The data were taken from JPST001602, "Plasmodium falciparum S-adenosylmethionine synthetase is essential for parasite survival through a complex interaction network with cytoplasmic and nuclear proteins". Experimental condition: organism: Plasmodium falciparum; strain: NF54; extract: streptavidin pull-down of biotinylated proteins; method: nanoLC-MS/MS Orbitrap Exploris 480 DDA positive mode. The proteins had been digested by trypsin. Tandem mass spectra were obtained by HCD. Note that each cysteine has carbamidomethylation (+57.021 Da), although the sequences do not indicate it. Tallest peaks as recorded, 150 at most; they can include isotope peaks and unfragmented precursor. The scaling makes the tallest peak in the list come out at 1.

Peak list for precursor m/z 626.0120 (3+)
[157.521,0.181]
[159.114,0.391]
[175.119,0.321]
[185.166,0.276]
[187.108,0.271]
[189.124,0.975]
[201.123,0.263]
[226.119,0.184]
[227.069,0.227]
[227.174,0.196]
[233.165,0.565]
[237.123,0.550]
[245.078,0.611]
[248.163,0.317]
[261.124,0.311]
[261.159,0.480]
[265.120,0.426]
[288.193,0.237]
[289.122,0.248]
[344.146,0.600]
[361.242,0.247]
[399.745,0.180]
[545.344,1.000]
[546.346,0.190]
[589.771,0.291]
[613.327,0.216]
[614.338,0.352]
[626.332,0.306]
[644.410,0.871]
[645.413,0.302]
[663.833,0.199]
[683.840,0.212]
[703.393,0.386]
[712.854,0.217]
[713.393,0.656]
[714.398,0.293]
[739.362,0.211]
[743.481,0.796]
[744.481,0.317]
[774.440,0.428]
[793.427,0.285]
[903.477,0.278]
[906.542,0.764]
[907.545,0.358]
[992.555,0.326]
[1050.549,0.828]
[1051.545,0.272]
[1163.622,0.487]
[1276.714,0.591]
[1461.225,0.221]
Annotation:
m/z 248.163: y2
m/z 361.242: y3
m/z 703.393: y6
m/z 774.440: y7
m/z 903.477: y8
m/z 1050.549: y9
m/z 1163.622: y10
m/z 1276.714: y11
m/z 187.108: b2
m/z 713.393: b7
m/z 226.119: b3-H2O
m/z 159.114: a2
m/z 714.398: b7 iso1
m/z 1051.545: y9 iso1
Candidate: VSGNNKIIFEANDILTK
Confidence: firm
Other contenders: none
Calculated mass: 1875.0102 Da | Precursor mass error: +2.1 ppm | Cleavages seen: 9 of 16 | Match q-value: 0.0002 | Measured neutral mass: 1875.014 Da | Order not fixed by the main ion series: V1-S2, G3-K6, N12-I14, T16-K17